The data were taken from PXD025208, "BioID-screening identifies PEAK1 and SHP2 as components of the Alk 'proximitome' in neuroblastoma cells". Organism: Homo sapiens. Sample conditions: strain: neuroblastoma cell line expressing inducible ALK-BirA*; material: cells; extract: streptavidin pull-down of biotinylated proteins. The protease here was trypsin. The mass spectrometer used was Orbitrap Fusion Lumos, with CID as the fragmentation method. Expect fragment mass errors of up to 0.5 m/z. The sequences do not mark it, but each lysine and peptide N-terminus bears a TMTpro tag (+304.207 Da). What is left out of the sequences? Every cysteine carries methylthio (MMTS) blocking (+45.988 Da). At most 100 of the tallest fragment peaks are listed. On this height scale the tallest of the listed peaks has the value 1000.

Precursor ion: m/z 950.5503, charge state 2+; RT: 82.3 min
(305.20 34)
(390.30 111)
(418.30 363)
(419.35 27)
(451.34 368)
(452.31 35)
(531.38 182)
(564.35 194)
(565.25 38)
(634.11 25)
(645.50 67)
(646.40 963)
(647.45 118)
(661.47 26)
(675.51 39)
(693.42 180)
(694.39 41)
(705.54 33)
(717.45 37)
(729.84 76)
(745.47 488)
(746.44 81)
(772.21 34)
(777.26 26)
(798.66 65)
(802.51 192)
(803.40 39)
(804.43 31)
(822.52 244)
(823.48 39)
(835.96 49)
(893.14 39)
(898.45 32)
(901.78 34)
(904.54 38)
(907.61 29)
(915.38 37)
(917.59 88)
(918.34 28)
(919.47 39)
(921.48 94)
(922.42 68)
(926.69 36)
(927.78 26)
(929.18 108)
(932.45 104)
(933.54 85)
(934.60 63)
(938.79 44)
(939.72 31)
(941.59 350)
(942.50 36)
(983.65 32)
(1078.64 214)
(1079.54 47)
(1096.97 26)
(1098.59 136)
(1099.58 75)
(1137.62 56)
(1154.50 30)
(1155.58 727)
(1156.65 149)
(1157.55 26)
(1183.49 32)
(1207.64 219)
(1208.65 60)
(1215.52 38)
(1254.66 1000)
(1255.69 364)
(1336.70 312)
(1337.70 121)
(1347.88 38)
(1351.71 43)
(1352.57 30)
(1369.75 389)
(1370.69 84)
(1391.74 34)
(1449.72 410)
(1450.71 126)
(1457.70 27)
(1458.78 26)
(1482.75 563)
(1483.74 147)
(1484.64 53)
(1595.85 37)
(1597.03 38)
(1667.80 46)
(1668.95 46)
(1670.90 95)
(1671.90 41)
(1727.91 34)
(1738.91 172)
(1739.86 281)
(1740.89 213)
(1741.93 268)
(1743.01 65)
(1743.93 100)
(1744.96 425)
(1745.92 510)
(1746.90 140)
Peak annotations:
| m/z | ion |
|---|---|
| 390.30 | a1 |
| 418.30 | b1 |
| 419.35 | b1 iso1 |
| 451.34 | y1 |
| 452.31 | y1 iso1 |
| 531.38 | b2 |
| 564.35 | y2 |
| 565.25 | y2 iso1 |
| 646.40 | b3 |
| 647.45 | b3 iso1 |
| 675.51 | y3-H2O |
| 693.42 | y3 |
| 694.39 | y3 iso1 |
| 717.45 | a4 |
| 745.47 | b4 |
| 746.44 | b4 iso1 |
| 802.51 | b5 |
| 803.40 | b5 iso1 |
| 822.52 | y4 |
| 823.48 | y4 iso1 |
| 941.59 | parent-H2O^2 |
| 1078.64 | b7 |
| 1079.54 | b7 iso1 |
| 1098.59 | y6 |
| 1099.58 | y6 iso1 |
| 1137.62 | y7-H2O |
| 1155.58 | y7 |
| 1156.65 | y7 iso1 |
| 1207.64 | b8 |
| 1208.65 | b8 iso1 |
| 1254.66 | y8 |
| 1255.69 | y8 iso1 |
| 1336.70 | b9 |
| 1337.70 | b9 iso1 |
| 1351.71 | y9-H2O |
| 1352.57 | y9-H2O iso1 |
| 1369.75 | y9 |
| 1370.69 | y9 iso1 |
| 1449.72 | b10 |
| 1450.71 | b10 iso1 |
| 1482.75 | y10 |
| 1483.74 | y10 iso1 |
Match: ILDVGFEEELK (firm)
Modified residues: only the fixed ones
Molecular formula: C75[13C]14H144N14[15N]4O26
Theoretical neutral mass: 1899.0850 Da
Bonds covered: 9 of 10
Species: Homo sapiens